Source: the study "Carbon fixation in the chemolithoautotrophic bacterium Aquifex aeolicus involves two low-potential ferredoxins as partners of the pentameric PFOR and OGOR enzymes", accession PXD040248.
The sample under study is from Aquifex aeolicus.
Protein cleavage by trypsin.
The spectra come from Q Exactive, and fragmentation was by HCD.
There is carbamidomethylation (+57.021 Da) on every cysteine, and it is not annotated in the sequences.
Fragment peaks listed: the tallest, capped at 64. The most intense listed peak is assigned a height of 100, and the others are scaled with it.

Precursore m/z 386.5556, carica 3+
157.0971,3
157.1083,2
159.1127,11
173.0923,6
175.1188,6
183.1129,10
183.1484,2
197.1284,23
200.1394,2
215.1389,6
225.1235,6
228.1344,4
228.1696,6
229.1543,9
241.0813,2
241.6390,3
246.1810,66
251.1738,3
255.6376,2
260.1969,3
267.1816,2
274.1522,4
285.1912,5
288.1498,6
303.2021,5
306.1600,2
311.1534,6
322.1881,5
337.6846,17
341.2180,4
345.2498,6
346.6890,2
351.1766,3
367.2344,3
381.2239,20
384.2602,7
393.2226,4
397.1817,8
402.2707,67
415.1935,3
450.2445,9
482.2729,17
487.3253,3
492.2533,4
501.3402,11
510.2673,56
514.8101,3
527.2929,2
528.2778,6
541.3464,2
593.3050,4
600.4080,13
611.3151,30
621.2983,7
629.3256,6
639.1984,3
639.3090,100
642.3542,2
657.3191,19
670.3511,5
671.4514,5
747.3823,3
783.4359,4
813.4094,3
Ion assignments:
- 157.0971: internal VG
- 215.1389: a2
- 225.1235: b2-H2O
- 228.1696: y2-H2O
- 229.1543: y2-NH3
- 246.1810: y2
- 251.1738: y5²⁺
- 255.6376: b4-H2O²⁺
- 285.1912: internal GVK
- 345.2498: y3
- 381.2239: b3-H2O
- 384.2602: y4-H2O
- 397.1817: internal REE-H2O
- 402.2707: y4
- 415.1935: internal REE
- 501.3402: y5
- 510.2673: b4-H2O
- 514.8101: y9²⁺
- 528.2778: b4
- 629.3256: a5
- 639.3090: b5-H2O
- 657.3191: b5
- 813.4094: b7
Interpretation: ELREEVGVKV, probability 99%
Precursor error: -0.2 ppm
Intensity explained: 62%
Bond coverage: 6 of 9
Protein: 5-methyltetrahydropteroyltriglutamate--homocysteine methyltransferase (metE, O67606)
Residues: 752-761
Order not shown by the fragments: L2-E4, K9-V10